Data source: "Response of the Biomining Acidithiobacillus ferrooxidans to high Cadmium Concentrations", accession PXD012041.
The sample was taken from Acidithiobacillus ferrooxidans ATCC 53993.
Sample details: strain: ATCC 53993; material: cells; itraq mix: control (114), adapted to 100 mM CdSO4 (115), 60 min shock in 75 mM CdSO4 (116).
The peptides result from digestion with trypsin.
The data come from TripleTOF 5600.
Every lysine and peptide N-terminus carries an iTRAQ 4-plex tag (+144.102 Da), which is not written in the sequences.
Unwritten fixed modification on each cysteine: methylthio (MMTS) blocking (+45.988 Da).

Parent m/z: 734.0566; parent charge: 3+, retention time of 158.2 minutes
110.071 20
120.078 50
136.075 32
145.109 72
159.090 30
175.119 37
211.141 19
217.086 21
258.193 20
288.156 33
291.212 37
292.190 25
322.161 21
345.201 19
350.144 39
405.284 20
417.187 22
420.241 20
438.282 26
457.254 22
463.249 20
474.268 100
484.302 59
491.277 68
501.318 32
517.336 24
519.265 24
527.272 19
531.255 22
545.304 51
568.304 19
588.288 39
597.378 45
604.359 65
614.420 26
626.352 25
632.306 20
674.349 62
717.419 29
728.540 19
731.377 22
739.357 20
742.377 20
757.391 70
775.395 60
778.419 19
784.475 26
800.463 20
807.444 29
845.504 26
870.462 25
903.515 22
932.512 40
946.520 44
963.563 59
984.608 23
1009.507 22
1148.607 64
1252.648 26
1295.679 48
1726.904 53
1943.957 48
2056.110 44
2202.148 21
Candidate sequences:
1) ITDAETLFSDYWIGLRR, high
PTMs: only the fixed ones
Molecular formula: C98[13C]3H154N25[15N]O29
Monoisotopic mass: 2199.1446 Da
Precursor error: +1.5 ppm
Explained intensity: 45%
Source protein: DUF2249 domain-containing protein (DN052_16055, A0A2W1KB48)
Protein positions: 122-138
Species: Acidithiobacillus ferrooxidans
Order not fixed by the main ion series: T2-D3, L7-D10, Y11-W12, G14-R16
Fragment assignments: F immonium (120.078), Y immonium (136.075), whole tag (145.109), W immonium (159.090), y(1) (175.119), b(1) (258.193), b(3) (474.268), y(4)-NH3 (484.302), y(4) (501.318), b(4) (545.304), y(5)-NH3 (597.378), y(5) (614.420), b(5) (674.349), b(6)-H2O (757.391), b(6) (775.395), b(7)-H2O (870.462), y(7)-NH3 (946.520), y(7) (963.563), y(9)-NH3 (1148.607), y(14) (1726.904)